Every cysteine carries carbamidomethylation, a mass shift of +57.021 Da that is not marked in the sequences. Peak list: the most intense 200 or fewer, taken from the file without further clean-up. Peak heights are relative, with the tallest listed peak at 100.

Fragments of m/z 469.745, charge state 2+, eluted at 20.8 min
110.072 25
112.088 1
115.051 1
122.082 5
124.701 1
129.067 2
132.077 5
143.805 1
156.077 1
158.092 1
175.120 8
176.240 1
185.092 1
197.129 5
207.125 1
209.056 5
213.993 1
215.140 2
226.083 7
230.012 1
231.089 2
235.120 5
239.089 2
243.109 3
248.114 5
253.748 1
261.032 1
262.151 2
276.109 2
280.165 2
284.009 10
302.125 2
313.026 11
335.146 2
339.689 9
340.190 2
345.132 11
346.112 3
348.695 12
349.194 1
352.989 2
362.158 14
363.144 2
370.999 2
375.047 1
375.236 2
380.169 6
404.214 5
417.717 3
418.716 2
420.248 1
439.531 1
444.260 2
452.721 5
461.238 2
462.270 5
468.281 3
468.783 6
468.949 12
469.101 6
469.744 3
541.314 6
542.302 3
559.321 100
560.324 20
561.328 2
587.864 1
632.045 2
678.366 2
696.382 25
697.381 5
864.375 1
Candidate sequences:
* NQHPSISR (0.99)
Modified residues: none
Calculated mass: 937.4730 Da
Protein's organism: Homo sapiens
Peaks accounted for: 175.12: y1; 262.15: y2; 375.24: y3; 462.27: y4; 559.32: y5; 280.17: y5(2+); 696.38: y6; 348.70: y6(2+); 243.11: b2; 380.17: b3; 158.09: y1-17; 444.26: y4-18; 541.31: y5-18; 678.37: y6-18; 339.69: y6-18(2+); 404.21: y7-17(2+); 226.08: b2-17; 362.16: b3-18; 363.14: b3-17; 461.24: parent-17(2+); 469.74: parent(2+); 185.09: internal PS; 207.13: internal HP-28; 235.12: internal HP; 110.07: Imm-H; 112.09: Imm-R-17; 340.19: y6-18(2+)+i; 349.19: y6(2+)+i; 560.32: y5+i; 561.33: y5+2i; 697.38: y6+i

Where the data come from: The origin of the sample is Homo sapiens. Peptides were fragmented with HCD.